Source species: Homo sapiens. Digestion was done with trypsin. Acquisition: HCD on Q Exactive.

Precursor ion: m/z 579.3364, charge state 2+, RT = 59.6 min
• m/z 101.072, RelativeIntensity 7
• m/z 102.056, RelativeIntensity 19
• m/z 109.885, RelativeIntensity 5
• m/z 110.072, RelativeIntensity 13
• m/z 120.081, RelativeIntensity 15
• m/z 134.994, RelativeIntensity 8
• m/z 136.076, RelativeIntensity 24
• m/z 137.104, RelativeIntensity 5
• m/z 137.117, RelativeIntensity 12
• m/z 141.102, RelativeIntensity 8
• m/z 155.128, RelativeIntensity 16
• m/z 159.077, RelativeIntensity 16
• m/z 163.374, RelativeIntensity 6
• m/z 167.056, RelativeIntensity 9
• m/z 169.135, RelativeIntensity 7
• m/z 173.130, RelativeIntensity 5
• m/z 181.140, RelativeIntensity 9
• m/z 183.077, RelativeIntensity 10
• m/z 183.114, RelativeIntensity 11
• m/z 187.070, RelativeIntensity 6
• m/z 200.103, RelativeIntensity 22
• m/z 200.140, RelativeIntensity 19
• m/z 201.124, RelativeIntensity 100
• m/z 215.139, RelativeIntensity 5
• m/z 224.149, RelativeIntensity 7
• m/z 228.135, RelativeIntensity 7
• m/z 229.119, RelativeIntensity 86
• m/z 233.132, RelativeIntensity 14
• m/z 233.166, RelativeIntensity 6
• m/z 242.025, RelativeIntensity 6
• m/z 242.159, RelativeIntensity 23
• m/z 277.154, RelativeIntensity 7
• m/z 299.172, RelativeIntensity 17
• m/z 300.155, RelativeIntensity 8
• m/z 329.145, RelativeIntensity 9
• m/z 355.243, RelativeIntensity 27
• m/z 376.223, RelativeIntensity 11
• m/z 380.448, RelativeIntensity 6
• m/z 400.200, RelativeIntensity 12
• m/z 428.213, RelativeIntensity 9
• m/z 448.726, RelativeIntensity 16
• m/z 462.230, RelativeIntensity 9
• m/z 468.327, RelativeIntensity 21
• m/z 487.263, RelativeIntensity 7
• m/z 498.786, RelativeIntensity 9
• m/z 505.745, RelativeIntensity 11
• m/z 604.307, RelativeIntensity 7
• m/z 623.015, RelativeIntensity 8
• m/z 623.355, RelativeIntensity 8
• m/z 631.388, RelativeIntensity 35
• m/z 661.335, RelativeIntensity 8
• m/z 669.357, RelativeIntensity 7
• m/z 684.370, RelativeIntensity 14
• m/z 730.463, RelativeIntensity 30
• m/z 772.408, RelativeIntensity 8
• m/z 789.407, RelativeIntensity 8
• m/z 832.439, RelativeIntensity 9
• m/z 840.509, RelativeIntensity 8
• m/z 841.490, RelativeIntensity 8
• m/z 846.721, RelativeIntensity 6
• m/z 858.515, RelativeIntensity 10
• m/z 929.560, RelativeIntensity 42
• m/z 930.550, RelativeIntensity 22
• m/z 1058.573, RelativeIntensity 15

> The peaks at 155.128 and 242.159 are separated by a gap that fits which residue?
Delta = 87.031; match: serine (S) (residue mass 87.032).

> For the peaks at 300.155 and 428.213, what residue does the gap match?
The separation is 128.058, consistent with glutamine (Q) at residue mass 128.059.

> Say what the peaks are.
155.128 -> y1, 242.159 -> y2, 355.243 -> y3, 468.327 -> y4, 631.388 -> y5, 730.463 -> y6, 858.515 -> y7, 929.560 -> y8, 229.119 -> b2, 300.155 -> b3, 428.213 -> b4, 137.117 -> y1-18, 224.149 -> y2-18, 840.509 -> y7-18, 841.490 -> y7-17, 201.124 -> a2, 200.103 -> AQ internal, 200.140 -> QV-28 internal, 228.135 -> QV internal, 277.154 -> YI internal, 299.172 -> AQV internal, 329.145 -> EAQ internal, 376.223 -> VYI internal, 101.072 -> imm Q, 102.056 -> imm E, 136.076 -> imm Y

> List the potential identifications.
VEAQVYILSK[Label:13C(6)15N(2)] (0.99)

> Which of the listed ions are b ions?
b2, b3 and b4.

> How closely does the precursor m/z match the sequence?
Against the calculated m/z of 579.3364, the error is -0.1 ppm.

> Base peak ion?
mz=201.124; ion=a2; description=the first 2 residues (VE), charge 1+, minus CO

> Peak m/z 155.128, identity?
m/z 155.128 is identified as y1, representing the last residue (K), charge 1+.